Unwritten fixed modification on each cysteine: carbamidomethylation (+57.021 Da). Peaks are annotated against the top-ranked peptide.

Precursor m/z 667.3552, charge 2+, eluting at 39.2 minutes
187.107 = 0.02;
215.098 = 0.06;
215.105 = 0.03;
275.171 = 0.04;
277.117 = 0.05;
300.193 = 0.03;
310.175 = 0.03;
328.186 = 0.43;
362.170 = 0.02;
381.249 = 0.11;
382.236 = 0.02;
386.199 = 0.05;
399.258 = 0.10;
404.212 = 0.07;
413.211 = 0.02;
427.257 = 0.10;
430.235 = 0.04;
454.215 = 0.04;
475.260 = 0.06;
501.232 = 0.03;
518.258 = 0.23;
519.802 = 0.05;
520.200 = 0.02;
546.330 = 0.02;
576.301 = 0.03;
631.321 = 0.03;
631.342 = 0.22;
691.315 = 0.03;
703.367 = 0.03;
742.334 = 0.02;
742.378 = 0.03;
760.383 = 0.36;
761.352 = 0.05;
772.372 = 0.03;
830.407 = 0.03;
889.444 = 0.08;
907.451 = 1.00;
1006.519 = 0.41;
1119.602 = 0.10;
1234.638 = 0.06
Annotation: 187.107 -> a2 | 215.105 -> b2 | 275.171 -> y3 | 277.117 -> FE internal | 300.193 -> a3 | 310.175 -> b3-H2O | 328.186 -> b3 | 386.199 -> y4-H2O | 399.258 -> a4 | 404.212 -> y4 | 427.257 -> b4 | 501.232 -> y5-NH3 | 518.258 -> y5 | 631.342 -> y6 | 703.367 -> b6 | 742.378 -> y7-H2O | 760.383 -> y7 | 889.444 -> y8-H2O | 907.451 -> y8 | 1006.519 -> y9 | 1119.602 -> y10 | 1234.638 -> y11
Best candidate: VDLVFEINEGAK, probability 0.99
Modifications: none
Formula: C60H96N14O20
Calculated mass: 1332.6925 Da
Precursor error: +2.5 ppm
Matched intensity: 83%
Bond coverage: 9 of 11
Protein match: Outer membrane protein assembly factor BamA (bamA, A0A0H3C9L0)
Neutral mass: 1332.696 Da

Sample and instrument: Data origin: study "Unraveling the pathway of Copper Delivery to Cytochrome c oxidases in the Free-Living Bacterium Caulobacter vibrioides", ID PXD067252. Material from Caulobacter vibrioides NA1000 was analysed. Sample details: strain: NA1000; material: whole cells. Digestion: trypsin. MS instrument: timsTOF Pro.